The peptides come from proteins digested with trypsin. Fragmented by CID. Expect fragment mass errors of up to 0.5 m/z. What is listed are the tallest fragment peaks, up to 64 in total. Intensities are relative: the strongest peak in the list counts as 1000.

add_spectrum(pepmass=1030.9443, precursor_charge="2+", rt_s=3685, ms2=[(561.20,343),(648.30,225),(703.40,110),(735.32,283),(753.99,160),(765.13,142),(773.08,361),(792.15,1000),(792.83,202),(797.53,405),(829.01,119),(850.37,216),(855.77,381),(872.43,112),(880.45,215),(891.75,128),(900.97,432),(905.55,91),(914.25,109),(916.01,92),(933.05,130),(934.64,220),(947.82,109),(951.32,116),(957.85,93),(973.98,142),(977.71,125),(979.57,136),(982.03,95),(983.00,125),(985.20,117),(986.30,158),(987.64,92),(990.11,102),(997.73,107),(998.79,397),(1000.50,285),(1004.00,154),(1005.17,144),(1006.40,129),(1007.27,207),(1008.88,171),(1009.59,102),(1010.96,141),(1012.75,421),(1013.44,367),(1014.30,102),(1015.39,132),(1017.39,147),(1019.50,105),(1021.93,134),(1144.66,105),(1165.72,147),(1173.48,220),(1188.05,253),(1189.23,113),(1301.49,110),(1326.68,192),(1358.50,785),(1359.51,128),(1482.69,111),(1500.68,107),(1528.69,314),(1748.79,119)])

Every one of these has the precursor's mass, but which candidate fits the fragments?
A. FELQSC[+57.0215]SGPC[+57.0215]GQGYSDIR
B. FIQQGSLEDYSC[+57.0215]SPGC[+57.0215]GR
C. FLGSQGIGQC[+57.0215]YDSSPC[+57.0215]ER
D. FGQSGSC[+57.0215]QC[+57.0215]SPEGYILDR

The answer is C, FLGSQGIGQC[+57.0215]YDSSPC[+57.0215]ER.

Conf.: 0.99
What each peak is:
1358.50,y(11)
900.97,y(16)++
1013.44,y(8)
561.20,y(4)
1528.69,y(13)
735.32,y(6)
648.30,y(5)
1173.48,y(9)
850.37,y(7)
1326.68,b(12)
765.13,y(13)++
1021.93,precursor-H2O++
1359.51,y(11) isotope
829.01,y(14)++
872.43,y(15)++
1482.69,b(14)-H2O
1301.49,y(10)
703.40,b(7)
1500.68,b(14)
1014.30,y(8) isotope